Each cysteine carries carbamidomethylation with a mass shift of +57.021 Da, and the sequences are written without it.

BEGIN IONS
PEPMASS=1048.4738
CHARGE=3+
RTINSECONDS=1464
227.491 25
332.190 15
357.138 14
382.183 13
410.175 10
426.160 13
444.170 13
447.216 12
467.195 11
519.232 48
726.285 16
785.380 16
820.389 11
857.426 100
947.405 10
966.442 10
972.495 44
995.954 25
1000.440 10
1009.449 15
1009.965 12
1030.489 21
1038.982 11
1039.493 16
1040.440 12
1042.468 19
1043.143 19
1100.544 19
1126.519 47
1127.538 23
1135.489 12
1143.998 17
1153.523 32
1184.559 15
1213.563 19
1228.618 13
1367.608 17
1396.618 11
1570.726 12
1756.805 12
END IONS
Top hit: SQGHGSGDVSAGLPHGEGTAQSPGDPLQPSCR
Confidence: 90%
Chemical formula: C127H199N43O49S
Error: -4.0 ppm
Matched intensity: 60%
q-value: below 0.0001
Protein: AHNAK nucleoprotein 2 (AHNAK2, A0A3Q1MK97)
Peak assignments: 857.426: y7, 519.232: y4, 1126.519: y10, 1153.523: b13, 995.954: y19^2+, 1042.468: precursor-18^3+, 1213.563: y11, 1367.608: y28^2+, 1143.998: b25^2+, 726.285: b8, 1009.449: b22^2+, 357.138: int(SPGD), 382.183: a4, 1135.489: b25-17^2+, 1040.440: b12, 1756.805: y17, 1570.726: y15, 1396.618: b30-17^2+, 467.195: b5, 410.175: b4, 1000.440: b22-18^2+

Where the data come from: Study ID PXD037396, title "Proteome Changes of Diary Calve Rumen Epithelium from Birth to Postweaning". Origin (species): Bos taurus. Sample conditions: strain: Holstein; material: rumen epithelium. The proteins had been digested by trypsin. The fragmentation method was HCD, and the measurements were made on Q Exactive HF.